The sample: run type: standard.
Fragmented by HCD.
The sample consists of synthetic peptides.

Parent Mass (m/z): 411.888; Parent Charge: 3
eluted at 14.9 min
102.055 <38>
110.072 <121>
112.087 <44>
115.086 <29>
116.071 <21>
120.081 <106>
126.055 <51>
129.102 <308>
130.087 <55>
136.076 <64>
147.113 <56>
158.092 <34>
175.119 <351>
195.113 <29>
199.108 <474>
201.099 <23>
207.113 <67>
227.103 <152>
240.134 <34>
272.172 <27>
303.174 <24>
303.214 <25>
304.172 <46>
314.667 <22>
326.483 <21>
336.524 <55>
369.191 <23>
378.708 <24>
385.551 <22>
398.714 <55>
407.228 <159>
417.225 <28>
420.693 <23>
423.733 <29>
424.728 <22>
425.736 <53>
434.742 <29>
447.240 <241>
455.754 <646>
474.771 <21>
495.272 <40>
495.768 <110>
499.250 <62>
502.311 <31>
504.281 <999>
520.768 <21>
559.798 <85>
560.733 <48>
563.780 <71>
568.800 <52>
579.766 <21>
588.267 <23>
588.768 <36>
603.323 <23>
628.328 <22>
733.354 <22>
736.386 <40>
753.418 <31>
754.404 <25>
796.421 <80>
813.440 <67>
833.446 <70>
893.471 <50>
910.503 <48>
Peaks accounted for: y1 +R = 175.119 | y6 = 813.440 | y6^2+ = 407.228 | y7 +P = 910.503 | y7^2+ = 455.754 | y7^3+ = 304.172 | y8^2+ +P = 504.281 | y8^3+ = 336.524 | y9^2+ +E = 568.800 | b2 +PE = 227.103 | y1-NH3 = 158.092 | y6-NH3 = 796.421 | y6-NH3^2+ = 398.714 | y7-NH3 = 893.471 | y7-NH3^2+ = 447.240 | y8-H2O^2+ = 495.272 | y8-NH3^2+ = 495.768 | y9-H2O^2+ = 559.798 | a2 = 199.108 | int. PP = 195.113 | int. PPTRFH = 736.386 | imm. E = 102.055 | imm. H = 110.072 | imm. R-NH3 = 112.087 | imm. F = 120.081
Best candidate: PEPPPTRFHR (confident, 99%)
Backbone bonds with an ion: 5 of 9
Observed mass: 1232.642 Da